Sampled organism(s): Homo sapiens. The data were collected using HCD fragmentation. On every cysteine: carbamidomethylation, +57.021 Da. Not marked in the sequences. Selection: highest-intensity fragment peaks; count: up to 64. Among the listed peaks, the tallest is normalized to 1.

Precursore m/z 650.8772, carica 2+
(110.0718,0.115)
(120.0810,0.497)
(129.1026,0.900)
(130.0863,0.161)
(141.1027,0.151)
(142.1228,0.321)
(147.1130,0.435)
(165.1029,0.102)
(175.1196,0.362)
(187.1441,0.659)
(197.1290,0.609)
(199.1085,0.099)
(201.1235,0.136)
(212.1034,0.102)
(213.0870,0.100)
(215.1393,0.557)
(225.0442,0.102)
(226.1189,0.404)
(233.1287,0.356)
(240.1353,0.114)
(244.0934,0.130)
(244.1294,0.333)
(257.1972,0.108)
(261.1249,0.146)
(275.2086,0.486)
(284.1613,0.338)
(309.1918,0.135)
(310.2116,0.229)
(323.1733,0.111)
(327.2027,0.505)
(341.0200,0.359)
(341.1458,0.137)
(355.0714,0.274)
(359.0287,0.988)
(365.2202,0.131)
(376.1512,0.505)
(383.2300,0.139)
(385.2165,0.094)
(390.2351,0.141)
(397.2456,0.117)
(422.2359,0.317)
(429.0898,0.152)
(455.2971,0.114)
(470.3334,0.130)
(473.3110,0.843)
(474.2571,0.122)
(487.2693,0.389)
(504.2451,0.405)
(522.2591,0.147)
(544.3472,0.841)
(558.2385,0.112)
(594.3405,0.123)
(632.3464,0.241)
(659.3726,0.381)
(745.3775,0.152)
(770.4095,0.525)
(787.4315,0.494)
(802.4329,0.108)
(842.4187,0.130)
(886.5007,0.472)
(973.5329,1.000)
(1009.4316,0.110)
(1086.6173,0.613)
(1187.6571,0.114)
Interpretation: ITLSVQDAPTKK [confident]
Monoisotopic mass: 1299.7398 Da
Precursor mass error: +0.0 ppm
Bonds covered: 10 of 11
Species: Homo sapiens
Peak assignments:
(110.0718,0.115) <unassigned>
(120.0810,0.497) <unassigned>
(129.1026,0.900) <y1-18>
(130.0863,0.161) <y1-17>
(141.1027,0.151) <unassigned>
(142.1228,0.321) <unassigned>
(147.1130,0.435) <y1>
(165.1029,0.102) <unassigned>
(175.1196,0.362) <unassigned>
(187.1441,0.659) <a2>
(197.1290,0.609) <b2-18>
(199.1085,0.099) <internal PT>
(201.1235,0.136) <internal LS>
(212.1034,0.102) <unassigned>
(213.0870,0.100) <unassigned>
(215.1393,0.557) <b2>
(225.0442,0.102) <unassigned>
(226.1189,0.404) <unassigned>
(233.1287,0.356) <unassigned>
(240.1353,0.114) <unassigned>
(244.0934,0.130) <internal QD>
(244.1294,0.333) <unassigned>
(257.1972,0.108) <y2-18>
(261.1249,0.146) <unassigned>
(275.2086,0.486) <y2>
(284.1613,0.338) <unassigned>
(309.1918,0.135) <internal PTK-18>
(310.2116,0.229) <b3-18>
(323.1733,0.111) <unassigned>
(327.2027,0.505) <internal PTK>
(341.0200,0.359) <unassigned>
(341.1458,0.137) <unassigned>
(355.0714,0.274) <unassigned>
(359.0287,0.988) <unassigned>
(365.2202,0.131) <unassigned>
(376.1512,0.505) <unassigned>
(383.2300,0.139) <unassigned>
(385.2165,0.094) <y7-18^2>
(390.2351,0.141) <unassigned>
(397.2456,0.117) <b4-18>
(422.2359,0.317) <unassigned>
(429.0898,0.152) <unassigned>
(455.2971,0.114) <y4-18>
(470.3334,0.130) <unassigned>
(473.3110,0.843) <y4>
(474.2571,0.122) <unassigned>
(487.2693,0.389) <y9^2>
(504.2451,0.405) <unassigned>
(522.2591,0.147) <unassigned>
(544.3472,0.841) <y5>
(558.2385,0.112) <unassigned>
(594.3405,0.123) <y11^2>
(632.3464,0.241) <unassigned>
(659.3726,0.381) <y6>
(745.3775,0.152) <unassigned>
(770.4095,0.525) <y7-17>
(787.4315,0.494) <y7>
(802.4329,0.108) <unassigned>
(842.4187,0.130) <unassigned>
(886.5007,0.472) <y8>
(973.5329,1.000) <y9>
(1009.4316,0.110) <unassigned>
(1086.6173,0.613) <y10>
(1187.6571,0.114) <y11>